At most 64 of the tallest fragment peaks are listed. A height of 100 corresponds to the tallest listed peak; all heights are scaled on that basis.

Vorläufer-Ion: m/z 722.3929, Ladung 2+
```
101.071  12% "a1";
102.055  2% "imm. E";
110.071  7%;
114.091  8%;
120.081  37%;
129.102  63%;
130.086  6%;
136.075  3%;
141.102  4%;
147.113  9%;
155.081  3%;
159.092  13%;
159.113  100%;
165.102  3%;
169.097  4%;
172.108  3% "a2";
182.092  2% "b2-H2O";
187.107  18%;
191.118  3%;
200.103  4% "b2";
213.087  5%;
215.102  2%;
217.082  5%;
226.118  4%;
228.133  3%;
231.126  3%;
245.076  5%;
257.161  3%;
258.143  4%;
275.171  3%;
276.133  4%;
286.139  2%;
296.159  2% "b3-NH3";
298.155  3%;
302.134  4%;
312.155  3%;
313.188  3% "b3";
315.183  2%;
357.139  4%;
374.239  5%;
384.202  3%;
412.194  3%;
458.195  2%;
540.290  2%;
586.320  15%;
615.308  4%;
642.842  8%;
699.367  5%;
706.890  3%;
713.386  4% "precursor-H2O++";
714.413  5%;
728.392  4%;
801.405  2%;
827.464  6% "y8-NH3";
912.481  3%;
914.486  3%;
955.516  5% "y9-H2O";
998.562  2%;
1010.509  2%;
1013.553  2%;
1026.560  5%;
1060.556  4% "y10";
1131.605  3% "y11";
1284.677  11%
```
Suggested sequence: QALASEDVTALLGR 60%
Neutral mass: 1442.771 Da

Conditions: Source organism: Homo sapiens. Sample conditions: strain: HEK293; material: cell lysate; extract: GFP-Trap affinity pull-down. Protease for the digest: trypsin. For these measurements the instrument was Q Exactive HF-X and fragmentation was done by HCD.